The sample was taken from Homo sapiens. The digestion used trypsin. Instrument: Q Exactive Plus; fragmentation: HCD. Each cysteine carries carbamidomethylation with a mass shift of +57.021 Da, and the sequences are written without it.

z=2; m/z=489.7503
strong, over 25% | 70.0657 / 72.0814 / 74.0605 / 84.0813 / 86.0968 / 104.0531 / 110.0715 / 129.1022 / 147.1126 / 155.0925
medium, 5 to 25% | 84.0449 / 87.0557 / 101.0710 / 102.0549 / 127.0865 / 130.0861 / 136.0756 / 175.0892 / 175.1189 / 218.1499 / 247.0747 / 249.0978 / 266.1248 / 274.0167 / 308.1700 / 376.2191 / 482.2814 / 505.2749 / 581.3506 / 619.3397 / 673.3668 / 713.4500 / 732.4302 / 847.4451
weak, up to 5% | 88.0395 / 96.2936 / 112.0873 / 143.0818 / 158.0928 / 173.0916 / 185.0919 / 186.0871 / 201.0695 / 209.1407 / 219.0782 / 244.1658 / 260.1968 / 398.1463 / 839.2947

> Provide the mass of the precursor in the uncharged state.
977.486 Da, found by subtracting 1.00728 from the m/z and multiplying the difference by 2.

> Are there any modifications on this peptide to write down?
No reportable modification.

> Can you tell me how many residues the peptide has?
The peptide has 9 residues.

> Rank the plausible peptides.
MDLKDTGAK, probability 0.99

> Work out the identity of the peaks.
74.0605 [imm. T] | 84.0813 [imm. K-NH3] | 86.0968 [imm. L/I] | 88.0395 [imm. D] | 104.0531 [imm. M] | 129.1022 [y1-H2O] | 130.0861 [y1-NH3] | 147.1126 [y1] | 218.1499 [y2] | 219.0782 [a2] | 247.0747 [b2] | 376.2191 [y4] | 619.3397 [y6] | 732.4302 [y7] | 847.4451 [y8]